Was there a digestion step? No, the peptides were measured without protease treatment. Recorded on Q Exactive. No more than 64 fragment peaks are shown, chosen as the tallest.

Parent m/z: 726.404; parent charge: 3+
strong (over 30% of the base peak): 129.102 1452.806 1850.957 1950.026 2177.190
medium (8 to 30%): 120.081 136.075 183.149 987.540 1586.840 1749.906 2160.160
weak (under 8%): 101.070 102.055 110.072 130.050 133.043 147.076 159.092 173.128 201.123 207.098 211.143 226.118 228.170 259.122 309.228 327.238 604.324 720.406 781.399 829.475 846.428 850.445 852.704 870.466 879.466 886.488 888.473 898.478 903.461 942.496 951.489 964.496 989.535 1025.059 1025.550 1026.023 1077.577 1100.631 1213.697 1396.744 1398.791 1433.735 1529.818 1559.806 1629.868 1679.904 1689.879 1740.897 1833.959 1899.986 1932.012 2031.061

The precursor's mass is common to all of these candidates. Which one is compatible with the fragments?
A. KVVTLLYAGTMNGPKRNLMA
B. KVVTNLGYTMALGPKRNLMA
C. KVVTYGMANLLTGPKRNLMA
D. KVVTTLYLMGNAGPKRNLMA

The answer is C. Matched fragment ions of the b and y series: 9 for A, 9 for B, 18 for C and 9 for D.

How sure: almost certain
Peak labels: 2177.190 = p; 1950.026 = y(18); 1850.957 = y(17); 1586.840 = y(15); 1749.906 = y(16); 987.540 = y(9); 136.075 = immonium Y; 886.488 = y(8); 1100.631 = y(10); 829.475 = y(7); 1398.791 = y(13); 964.496 = b(9); 1077.577 = b(10); 720.406 = p-H2O(3+); 2031.061 = y(19)-H2O; 1025.059 = y(19)(2+); 1529.818 = y(14); 1833.959 = y(17)-NH3; 228.170 = b(2); 850.445 = b(8); 173.128 = internal VT-CO; 1932.012 = y(18)-H2O; 1213.697 = y(11); 201.123 = internal VT; 211.143 = b(2)-NH3; 327.238 = b(3); 309.228 = b(3)-H2O; 604.324 = y(5)